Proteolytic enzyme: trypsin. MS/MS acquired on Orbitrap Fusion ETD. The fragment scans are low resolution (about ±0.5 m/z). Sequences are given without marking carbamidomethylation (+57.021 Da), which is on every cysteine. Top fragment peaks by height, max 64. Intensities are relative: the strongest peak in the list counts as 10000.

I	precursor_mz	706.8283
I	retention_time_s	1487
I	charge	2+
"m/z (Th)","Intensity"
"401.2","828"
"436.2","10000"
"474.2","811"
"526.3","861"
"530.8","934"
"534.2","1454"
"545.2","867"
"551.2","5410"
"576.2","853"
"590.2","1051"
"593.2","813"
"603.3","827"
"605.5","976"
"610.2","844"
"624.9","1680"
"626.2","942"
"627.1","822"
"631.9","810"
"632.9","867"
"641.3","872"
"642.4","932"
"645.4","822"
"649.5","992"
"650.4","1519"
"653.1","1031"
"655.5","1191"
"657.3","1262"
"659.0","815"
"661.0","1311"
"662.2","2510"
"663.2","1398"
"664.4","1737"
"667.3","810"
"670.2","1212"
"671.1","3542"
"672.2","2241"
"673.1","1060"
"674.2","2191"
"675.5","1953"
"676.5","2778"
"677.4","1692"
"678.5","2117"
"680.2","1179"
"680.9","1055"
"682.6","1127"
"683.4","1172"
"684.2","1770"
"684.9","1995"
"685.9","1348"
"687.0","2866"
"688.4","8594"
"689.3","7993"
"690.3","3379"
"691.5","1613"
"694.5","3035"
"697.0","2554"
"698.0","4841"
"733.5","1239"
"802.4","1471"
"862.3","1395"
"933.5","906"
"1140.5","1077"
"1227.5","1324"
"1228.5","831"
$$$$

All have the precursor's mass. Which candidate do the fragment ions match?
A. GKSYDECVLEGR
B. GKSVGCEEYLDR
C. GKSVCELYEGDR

Answer: A

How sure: 0.99
Peak identities:
mz,ion
474.2,y4
733.5,y6
862.3,y7
1140.5,y9
1227.5,y10
678.5,y11++
436.2,b4
551.2,b5
680.2,b6
534.2,b5-NH3
662.2,b6-H2O
698.0,p-H2O++
1228.5,y10 isotope